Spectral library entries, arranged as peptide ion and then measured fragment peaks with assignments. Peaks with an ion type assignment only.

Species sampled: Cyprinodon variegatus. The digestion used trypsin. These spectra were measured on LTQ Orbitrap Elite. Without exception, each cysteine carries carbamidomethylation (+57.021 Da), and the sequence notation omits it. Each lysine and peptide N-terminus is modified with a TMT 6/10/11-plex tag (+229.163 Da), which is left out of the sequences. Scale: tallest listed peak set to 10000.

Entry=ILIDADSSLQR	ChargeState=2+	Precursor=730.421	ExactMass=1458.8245
mz	Abundance	label
101.071	397	imm(Q)
112.087	321	imm(R-NH3)
158.093	477	y(1)-NH3
175.119	2815	y(1)
230.170	10000	whole tag
286.151	1003	y(2)-NH3
302.098	572	int. DAD
303.178	410	y(2)
315.260	2567	a(1)
343.254	3523	b(1)
456.338	1863	b(2)
569.423	695	b(3)
572.315	405	y(5)-H2O
590.325	4182	y(5)
684.449	2450	b(4)
705.352	357	y(6)
755.489	745	b(5)
776.390	2550	y(7)
870.511	1774	b(6)
891.413	901	y(8)
957.541	490	b(7)
1004.505	821	y(9)
1016.585	363	a(8)
1044.571	346	b(8)
1117.583	2145	y(10)
1459.823	1505	p
END
Confidence: 99%

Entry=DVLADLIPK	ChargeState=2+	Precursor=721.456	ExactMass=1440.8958
mz	Abundance	label
185.165	121	int. VL-CO
213.160	221	int. VL
229.119	123	int. DL
230.170	3083	whole tag
300.155	893	int. LAD
345.197	3989	b(1)
376.275	958	y(1)
399.223	277	int. VLAD
413.239	230	int. LADL
416.271	1670	a(2)
443.282	156	y(6)^2
444.265	2284	b(2)
473.329	7466	y(2)
529.354	478	a(3)
557.350	2108	b(3)
586.413	641	y(3)
628.388	891	b(4)
699.495	290	y(4)
712.449	113	p-H2O^2
743.414	10000	b(5)
814.525	222	y(5)
828.502	681	a(6)
856.498	3152	b(6)
941.581	164	a(7)
969.582	1079	b(7)
998.644	117	y(7)
1441.903	1512	p
END
Confidence: 99%

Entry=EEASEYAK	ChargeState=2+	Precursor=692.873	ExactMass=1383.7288
mz	Abundance	label
136.075	668	imm(Y)
230.170	10000	whole tag
331.218	2291	a(1)
359.213	3642	b(1)
376.276	2748	y(1)
447.313	2493	y(2)
460.260	2019	a(2)
488.255	4963	b(2)
531.296	952	a(3)
559.292	2560	b(3)
610.374	2444	y(3)
618.329	718	a(4)
628.315	517	b(4)-H2O
646.325	2183	b(4)
739.418	544	y(4)
747.371	2463	a(5)
757.355	577	b(5)-H2O
775.367	6165	b(5)
826.448	1115	y(5)
897.492	1298	y(6)
910.435	934	a(6)
938.428	2999	b(6)
1009.470	1267	b(7)
1384.735	8171	p
END
Confidence: 99%

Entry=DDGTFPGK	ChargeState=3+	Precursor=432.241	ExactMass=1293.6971
mz	Abundance	label
120.081	10000	imm(F)
230.170	3633	whole tag
265.678	2448	y(3)^2
345.197	853	b(1)
376.276	3545	y(1)
460.225	2129	b(2)
517.247	2329	b(3)
530.350	6240	y(3)
590.299	6626	a(4)
600.283	2852	b(4)-H2O
618.291	3018	b(4)
737.367	859	a(5)
765.362	942	b(5)
END
Confidence: 98%